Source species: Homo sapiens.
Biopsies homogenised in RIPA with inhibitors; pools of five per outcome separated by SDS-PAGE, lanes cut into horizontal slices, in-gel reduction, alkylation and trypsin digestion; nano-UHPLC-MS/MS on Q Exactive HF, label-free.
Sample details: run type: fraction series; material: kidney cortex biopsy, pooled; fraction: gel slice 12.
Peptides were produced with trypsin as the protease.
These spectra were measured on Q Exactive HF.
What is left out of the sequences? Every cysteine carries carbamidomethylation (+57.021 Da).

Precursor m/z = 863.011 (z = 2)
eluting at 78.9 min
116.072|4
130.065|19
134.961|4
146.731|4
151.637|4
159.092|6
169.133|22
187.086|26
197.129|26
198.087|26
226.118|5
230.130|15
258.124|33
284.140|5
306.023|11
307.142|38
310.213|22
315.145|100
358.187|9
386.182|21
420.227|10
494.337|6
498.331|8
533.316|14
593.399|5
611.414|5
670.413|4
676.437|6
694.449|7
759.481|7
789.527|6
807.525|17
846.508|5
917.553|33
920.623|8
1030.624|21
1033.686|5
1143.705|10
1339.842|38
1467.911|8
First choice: AWGAPVLLASLLLICK (99%)
PTMs: only the fixed ones
Formula: C82H137N19O19S
Intensity explained: 73%
Bonds covered: 11 of 15
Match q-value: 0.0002
Protein: Dimethylaniline monooxygenase [N-oxide-forming] 4 (FMO4, P31512)
Protein positions: 517-532
Species: Homo sapiens
Stretches of unproven order: A1-W2, P5-V6, C15-K16
Interpreted peaks:
- 159.092: immonium W
- 169.133: internal-PV-CO
- 197.129: internal-PV
- 226.118: internal-GAP
- 230.130: a2
- 258.124: b2
- 307.142: y2
- 310.213: internal-PVL
- 315.145: b3
- 358.187: a4
- 386.182: b4
- 420.227: y3
- 494.337: internal-PVLLA
- 533.316: y4
- 670.413: y12++
- 759.481: y6
- 846.508: y7
- 917.553: y8
- 1030.624: y9
- 1143.705: y10
- 1339.842: y12
- 1467.911: y14